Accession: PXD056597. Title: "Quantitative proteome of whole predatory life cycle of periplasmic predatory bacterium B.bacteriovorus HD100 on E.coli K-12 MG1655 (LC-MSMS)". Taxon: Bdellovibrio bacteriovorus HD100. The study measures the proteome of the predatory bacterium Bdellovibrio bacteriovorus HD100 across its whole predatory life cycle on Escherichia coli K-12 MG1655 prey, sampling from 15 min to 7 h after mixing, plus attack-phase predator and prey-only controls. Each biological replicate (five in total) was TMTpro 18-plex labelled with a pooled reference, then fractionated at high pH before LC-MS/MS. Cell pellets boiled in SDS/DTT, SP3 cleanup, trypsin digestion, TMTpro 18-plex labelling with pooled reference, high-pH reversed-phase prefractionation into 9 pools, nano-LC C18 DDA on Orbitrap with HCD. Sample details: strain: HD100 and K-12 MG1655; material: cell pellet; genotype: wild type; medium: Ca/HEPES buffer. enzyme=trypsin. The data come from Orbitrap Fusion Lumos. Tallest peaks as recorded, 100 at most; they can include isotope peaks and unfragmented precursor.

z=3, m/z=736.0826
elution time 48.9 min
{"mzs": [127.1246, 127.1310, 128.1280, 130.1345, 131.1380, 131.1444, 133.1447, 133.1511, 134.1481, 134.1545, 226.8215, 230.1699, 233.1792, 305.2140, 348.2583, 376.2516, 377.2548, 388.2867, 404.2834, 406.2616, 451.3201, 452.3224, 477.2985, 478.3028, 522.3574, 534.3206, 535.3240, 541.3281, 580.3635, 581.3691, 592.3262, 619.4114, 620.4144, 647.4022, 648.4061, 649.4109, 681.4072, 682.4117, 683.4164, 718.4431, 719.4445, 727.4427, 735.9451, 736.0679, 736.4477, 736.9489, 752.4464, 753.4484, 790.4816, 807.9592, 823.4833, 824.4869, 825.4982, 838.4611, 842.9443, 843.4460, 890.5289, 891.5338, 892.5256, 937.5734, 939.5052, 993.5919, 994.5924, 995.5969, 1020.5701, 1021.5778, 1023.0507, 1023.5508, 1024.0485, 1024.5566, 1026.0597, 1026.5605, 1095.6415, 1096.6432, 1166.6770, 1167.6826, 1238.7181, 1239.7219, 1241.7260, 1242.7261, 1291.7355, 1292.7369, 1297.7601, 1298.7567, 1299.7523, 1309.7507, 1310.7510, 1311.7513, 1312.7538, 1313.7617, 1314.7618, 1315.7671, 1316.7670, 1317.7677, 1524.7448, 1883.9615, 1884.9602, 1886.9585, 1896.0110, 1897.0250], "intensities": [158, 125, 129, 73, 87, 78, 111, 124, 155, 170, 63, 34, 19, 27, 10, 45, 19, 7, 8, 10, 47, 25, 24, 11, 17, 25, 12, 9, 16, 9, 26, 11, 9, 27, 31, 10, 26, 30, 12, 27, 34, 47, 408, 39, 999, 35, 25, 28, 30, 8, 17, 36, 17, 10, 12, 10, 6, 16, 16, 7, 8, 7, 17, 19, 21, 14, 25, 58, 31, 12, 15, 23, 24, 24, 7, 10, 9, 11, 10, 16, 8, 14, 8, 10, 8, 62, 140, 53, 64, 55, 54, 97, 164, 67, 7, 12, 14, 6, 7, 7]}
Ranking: {"[+304.2071]-TADGK[+304.2071]WTSNDAK[+304.2071]": "90%"}
Theoretical neutral mass: 2205.2211 Da | Error: +2.2 ppm | Intensity explained: 30% | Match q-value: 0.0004 | Protein: HTH cro/C1-type domain-containing protein (Bd1885, Q6MLW8) | Protein positions: 164-175 | Protein's organism: Bdellovibrio bacteriovorus | Neutral mass: 2205.226 Da | Order taken from the database: G4-K5, S8-D10
Peaks accounted for: 451.3201: y1 +K[+304.2071]; 522.3574: y2 +A; 838.4611: y5 +SND; 939.5052: y6 +T; 807.9592: y9++ +GK[+304.2071]W; 406.2616: b1 +[+304.2071]-T; 477.2985: b2 +A; 592.3262: b3 +D; 541.3281: b5++ +GK[+304.2071]; 842.9443: b10++; 305.2140: intact tag; 127.1246: reporter; 127.1310: reporter; 128.1280: reporter; 130.1345: reporter; 131.1380: reporter; 131.1444: reporter; 133.1447: reporter; 133.1511: reporter; 134.1481: reporter; 134.1545: reporter; 452.3224: y1 13C; 478.3028: b2 13C; 843.4460: b10++ 13C
Further peaks fit a co-eluting peptide: [+304.2071]-ATGLAATEK[+304.2071], charge 2, m/z 735.44; its peaks: 534.3206: b3; 580.3635: y2; 647.4022: b4; 681.4072: y3; 718.4431: b5; 752.4464: y4; 823.4833: y5; 890.5289: b7; 993.5919: y7